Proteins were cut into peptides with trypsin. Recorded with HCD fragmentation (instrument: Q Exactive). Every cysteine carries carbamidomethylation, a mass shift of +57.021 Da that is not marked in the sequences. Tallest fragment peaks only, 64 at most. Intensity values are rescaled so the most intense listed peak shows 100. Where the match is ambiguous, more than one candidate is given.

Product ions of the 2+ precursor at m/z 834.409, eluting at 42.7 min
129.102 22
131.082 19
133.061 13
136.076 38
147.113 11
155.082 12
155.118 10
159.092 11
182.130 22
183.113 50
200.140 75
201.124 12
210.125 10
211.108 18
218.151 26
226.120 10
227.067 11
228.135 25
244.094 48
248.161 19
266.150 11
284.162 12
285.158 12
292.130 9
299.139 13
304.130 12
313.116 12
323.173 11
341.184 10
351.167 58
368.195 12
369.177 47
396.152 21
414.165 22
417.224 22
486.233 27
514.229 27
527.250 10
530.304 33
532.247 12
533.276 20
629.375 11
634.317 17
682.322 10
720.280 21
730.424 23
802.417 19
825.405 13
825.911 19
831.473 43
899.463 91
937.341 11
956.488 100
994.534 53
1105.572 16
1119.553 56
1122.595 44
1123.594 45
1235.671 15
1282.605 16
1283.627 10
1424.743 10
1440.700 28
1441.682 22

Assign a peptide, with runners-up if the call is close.
QVGTYYGPPATWEAK
Probability correct: 0.99
Other contenders: n/a

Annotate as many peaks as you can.
956.488 → y9
899.463 → y8
200.140 → a2
1119.553 → y10
369.177 → b4-NH3
136.076 → imm Y
1440.700 → y13
218.151 → y2
228.135 → b2
129.102 → y1-H2O
533.276 → y4
825.911 → precursor-H2O 2+ isotope
802.417 → y7
211.108 → b2-NH3
634.317 → y5
1282.605 → y11
825.405 → precursor-H2O 2+
532.247 → b5-NH3
201.124 → y2-NH3
285.158 → b3
155.082 → int. GP
368.195 → b4-H2O
147.113 → y1
159.092 → imm W
266.150 → int. PPA
323.173 → int. GPPA
210.125 → b2-H2O
682.322 → int. PPATWE
Probable second peptide in the scan: DQSTLQYTTVINQR/2 at m/z 833.92, with b2 244.094, y3 417.224, y4 530.304, y5 629.375, y6 730.424, y7 831.473, y8 994.534, y9 1122.595